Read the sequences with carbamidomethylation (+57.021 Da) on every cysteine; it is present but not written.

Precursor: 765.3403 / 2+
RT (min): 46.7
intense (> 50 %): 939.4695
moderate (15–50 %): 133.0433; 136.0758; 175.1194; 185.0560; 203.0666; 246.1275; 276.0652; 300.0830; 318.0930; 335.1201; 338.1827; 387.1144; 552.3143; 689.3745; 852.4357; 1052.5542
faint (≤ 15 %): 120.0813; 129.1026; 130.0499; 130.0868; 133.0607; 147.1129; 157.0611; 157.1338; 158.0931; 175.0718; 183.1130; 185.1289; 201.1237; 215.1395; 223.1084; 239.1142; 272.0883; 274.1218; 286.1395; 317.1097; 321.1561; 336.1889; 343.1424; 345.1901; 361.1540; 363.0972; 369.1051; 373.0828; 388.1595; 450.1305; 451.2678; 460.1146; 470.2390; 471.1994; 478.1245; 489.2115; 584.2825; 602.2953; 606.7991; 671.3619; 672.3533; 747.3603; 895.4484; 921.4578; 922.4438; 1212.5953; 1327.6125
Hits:
* DSDCISYHTIYR: 0.99
PTMs: only the fixed ones; Molecular formula: C65H96N18O23S; Share of listed intensity explained: 77%; Backbone bonds with an ion: 10 of 11; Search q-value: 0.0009; Precursor neutral mass: 1528.666 Da; Stretches of unproven order: D1-S2
Peak identities: y7 939.4695; y5 689.3745; y4 552.3143; y1 175.1194; y6 852.4357; b3-H2O 300.0830; imm(C(cam)) 133.0433; y8 1052.5542; b2 203.0666; imm(Y) 136.0758; b3 318.0930; CI-CO internal 246.1275; b2-H2O 185.0560; DC internal 276.0652; y2 338.1827; a2 175.0718; y3 451.2678; b4 478.1245; y9 1212.5953; y7-H2O 921.4578; SYH internal 388.1595; SYHT internal 489.2115; y2-NH3 321.1561; HT internal 239.1142; y10 1327.6125; y5-NH3 672.3533; y7-NH3 922.4438; y7++ 470.2390; CIS-H2O internal 343.1424; IS internal 201.1237; SDC internal 363.0972; CIS internal 361.1540; y5-H2O 671.3619; a4 450.1305; IS-H2O internal 183.1130; b4-H2O 460.1146; TI internal 215.1395; y1-NH3 158.0931; y9++ 606.7991; CI internal 274.1218

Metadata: Enzymatic digestion was performed using trypsin. Instrument: Q Exactive (fragmentation by HCD).